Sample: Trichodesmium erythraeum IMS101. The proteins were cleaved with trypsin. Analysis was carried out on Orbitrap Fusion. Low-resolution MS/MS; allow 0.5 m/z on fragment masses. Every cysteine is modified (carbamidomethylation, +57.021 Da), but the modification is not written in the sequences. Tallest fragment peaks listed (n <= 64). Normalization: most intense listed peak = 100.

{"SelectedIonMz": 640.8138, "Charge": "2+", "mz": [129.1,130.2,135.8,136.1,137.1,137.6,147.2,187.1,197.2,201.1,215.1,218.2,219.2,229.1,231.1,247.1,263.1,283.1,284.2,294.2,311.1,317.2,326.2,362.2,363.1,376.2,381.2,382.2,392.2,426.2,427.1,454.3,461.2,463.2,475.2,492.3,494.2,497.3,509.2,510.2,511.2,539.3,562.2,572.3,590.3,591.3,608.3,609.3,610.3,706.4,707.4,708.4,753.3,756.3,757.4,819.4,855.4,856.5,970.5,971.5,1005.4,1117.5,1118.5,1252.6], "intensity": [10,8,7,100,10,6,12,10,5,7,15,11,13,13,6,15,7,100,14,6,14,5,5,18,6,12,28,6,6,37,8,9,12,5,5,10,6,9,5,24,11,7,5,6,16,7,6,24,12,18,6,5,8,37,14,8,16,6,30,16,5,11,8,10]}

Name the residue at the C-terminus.
Lysine, K.

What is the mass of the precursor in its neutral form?
It comes to 1279.613 Da, via (m/z − 1.00728) × 2.

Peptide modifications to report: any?
None to report.

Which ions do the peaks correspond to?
[(147.2, "y1 +K"), (218.2, "y2 +A"), (381.2, "y3 +Y"), (510.2, "y4 +E"), (609.3, "y5 +V"), (756.3, "y6 +F"), (855.4, "y7 +V"), (970.5, "y8 +D"), (1117.5, "y9 +F"), (311.1, "b2 +YF"), (426.2, "b3 +D"), (129.1, "y1-H2O"), (201.1, "y2-NH3"), (492.3, "y4-H2O"), (753.3, "b6-H2O"), (283.1, "a2"), (497.3, "a4"), (382.2, "y3 isotope"), (427.1, "b3 isotope"), (511.2, "y4 isotope"), (610.3, "y5 isotope"), (757.4, "y6 isotope"), (856.5, "y7 isotope"), (971.5, "y8 isotope"), (1118.5, "y9 isotope")]

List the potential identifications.
YFDVFVEYAK
Chance of being right: 99%

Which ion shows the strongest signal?
The m/z 283.1 peak is a2, meaning the first 2 residues (YF), charge 1+, minus CO.